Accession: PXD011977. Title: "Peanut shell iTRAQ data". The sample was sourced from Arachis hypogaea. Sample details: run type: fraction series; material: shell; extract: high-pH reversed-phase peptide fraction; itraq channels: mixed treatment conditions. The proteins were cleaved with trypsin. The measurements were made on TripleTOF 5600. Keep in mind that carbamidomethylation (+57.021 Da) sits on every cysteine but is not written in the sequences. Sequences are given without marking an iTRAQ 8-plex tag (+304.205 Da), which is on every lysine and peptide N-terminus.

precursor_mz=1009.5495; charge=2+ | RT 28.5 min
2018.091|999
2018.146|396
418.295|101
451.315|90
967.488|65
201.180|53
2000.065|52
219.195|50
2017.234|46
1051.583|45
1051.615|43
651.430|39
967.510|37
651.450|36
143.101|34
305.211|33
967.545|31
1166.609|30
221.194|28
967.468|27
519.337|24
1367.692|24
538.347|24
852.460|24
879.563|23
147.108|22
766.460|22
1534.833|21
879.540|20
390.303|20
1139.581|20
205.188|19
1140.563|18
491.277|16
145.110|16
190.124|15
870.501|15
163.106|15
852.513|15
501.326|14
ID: LTGFEN(+0.98)GDIDLSK
How sure: very strong, 99%
PTMs: deamidation on N6
Elemental formula: C75[13C]14H144N20[15N]2O30
Precursor mass error: +0.8 ppm
Matched intensity: 20%
From protein: Beta-galactosidase (Ahy_B03g068786, A0A445AAT1)
Residues: 706-718
Species: Arachis hypogaea
Order not fixed by the main ion series: G3-E5, G7-D8
Fragment annotation: 305.211 = tag ion | 390.303 = a_1 | 418.295 = b_1 | 451.315 = y_1 | 501.326 = b_2-18 | 519.337 = b_2 | 538.347 = y_2 | 651.430 = y_3 | 766.460 = y_4 | 852.460 = b_5 | 879.540 = y_5 | 967.510 = b_6 | 1051.583 = y_7 | 1166.609 = y_8